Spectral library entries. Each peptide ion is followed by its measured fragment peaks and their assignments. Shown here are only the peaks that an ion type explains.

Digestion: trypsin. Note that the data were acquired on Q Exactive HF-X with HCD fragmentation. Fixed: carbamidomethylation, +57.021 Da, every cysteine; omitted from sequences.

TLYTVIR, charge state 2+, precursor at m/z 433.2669
187.147,100 <a2>
651.391,83 <y5>
201.126,26 <TV internal>
488.326,24 <y4>
215.142,17 <b2>
183.115,15 <TV-H2O internal>
136.078,15 <immonium Y>
175.122,11 <y1>
387.277,8 <y3>
633.383,5 <y5-H2O>
271.180,4 <y2-NH3>
288.207,3 <y2>
247.113,3 <YT-H2O internal>
764.476,3 <y6>
265.122,3 <YT internal>
237.125,2 <YT-CO internal>
Probability correct: 99%

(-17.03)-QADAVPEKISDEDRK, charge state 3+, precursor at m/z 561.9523
608.820,100 <y10++>
129.104,74 <y1-H2O>
369.145,57 <b4>
341.150,29 <a4>
298.107,29 <b3>
147.115,26 <y1>
749.352,24 <y6>
102.057,23 <immonium E>
862.435,16 <y7>
130.088,14 <y1-NH3>
495.769,12 <y8++>
Probability correct: 99%